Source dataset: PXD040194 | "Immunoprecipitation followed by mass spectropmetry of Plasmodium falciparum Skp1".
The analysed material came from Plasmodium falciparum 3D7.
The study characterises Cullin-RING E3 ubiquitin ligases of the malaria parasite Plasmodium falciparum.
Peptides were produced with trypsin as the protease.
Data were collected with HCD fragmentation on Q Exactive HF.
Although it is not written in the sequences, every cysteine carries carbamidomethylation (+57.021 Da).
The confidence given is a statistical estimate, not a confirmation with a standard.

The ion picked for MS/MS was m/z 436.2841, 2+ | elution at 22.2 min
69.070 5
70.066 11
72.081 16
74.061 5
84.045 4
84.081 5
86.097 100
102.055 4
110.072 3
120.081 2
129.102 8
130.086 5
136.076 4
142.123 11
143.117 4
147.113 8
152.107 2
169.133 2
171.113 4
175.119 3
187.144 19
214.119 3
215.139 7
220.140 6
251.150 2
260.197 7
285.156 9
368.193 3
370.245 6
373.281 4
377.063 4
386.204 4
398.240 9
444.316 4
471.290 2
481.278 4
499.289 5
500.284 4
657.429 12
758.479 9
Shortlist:
* ITGGVALIK (prob. 99%)
Formula: C40H74N10O11
Monoisotopic mass: 870.5539 Da
Share of listed intensity explained: 72%
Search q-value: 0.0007
Protein: Heat shock protein 60 (PF3D7_1015600, Q8IJN9)
Protein positions: 402-410
Interpreted peaks: {"147.11": "y1", "260.20": "y2", "373.28": "y3", "444.32": "y4", "657.43": "y7", "758.48": "y8", "215.14": "b2", "499.29": "b6", "129.10": "y1-H2O", "130.09": "y1-NH3", "481.28": "b6-H2O", "187.14": "a2", "471.29": "a6", "143.12": "int. VA-CO", "171.11": "int. VA", "214.12": "int. GGV", "285.16": "int. GGVA", "72.08": "imm V", "74.06": "imm T", "84.08": "imm K-NH3", "86.10": "imm L/I"}